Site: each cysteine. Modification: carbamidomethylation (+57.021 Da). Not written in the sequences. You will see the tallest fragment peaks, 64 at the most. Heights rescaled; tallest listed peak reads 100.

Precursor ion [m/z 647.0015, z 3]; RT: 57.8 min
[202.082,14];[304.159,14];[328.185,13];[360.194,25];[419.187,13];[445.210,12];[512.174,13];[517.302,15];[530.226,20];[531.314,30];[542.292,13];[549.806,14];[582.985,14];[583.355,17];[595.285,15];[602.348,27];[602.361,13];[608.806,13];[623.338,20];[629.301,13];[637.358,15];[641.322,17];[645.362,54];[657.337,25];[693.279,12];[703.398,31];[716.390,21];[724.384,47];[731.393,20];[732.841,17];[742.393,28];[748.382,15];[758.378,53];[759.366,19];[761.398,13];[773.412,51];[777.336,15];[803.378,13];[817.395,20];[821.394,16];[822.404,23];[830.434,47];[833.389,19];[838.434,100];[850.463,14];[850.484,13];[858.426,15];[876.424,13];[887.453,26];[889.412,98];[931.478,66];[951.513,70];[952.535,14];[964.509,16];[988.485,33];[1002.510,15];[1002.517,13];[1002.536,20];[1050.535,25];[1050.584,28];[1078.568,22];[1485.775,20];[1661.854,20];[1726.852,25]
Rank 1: VIM(ox)PTEAMVLNTFESIK [high]
Mods: oxidation on M3; Monoisotopic mass: 1937.9842 Da; Backbone bonds with an ion: 8 of 16; Organism: Chryseobacterium nematophagum
Fragment annotation: 838.434 is y7 | 889.412 is b8 | 951.513 is y8 | 758.378 is b7 | 724.384 is y6 | 988.485 is b9 | 1050.584 is y9 | 360.194 is b3 | 1726.852 is y15 | 530.226 is int PTEAM | 623.338 is y5 | 641.322 is parent-17(3+) | 821.394 is y7-17
Likely also present: FLNDFTTVATGGAILDER [z=3] - 304.159 is y2 | 419.187 is y3 | 716.390 is y6 | 773.412 is y7 | 830.434 is y8 | 931.478 is y9 | 1002.517 is y10

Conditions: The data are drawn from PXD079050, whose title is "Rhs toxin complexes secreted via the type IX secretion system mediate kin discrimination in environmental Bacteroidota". Origin (species): Chryseobacterium nematophagum. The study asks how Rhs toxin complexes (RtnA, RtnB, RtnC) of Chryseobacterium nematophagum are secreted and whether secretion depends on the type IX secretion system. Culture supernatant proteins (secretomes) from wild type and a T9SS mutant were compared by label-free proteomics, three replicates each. Sample details: material: culture supernatant (secreted proteins); genotype: wild type; time: overnight culture; extract: TCA precipitation. Protease: trypsin. Spectra were acquired on timsTOF HT.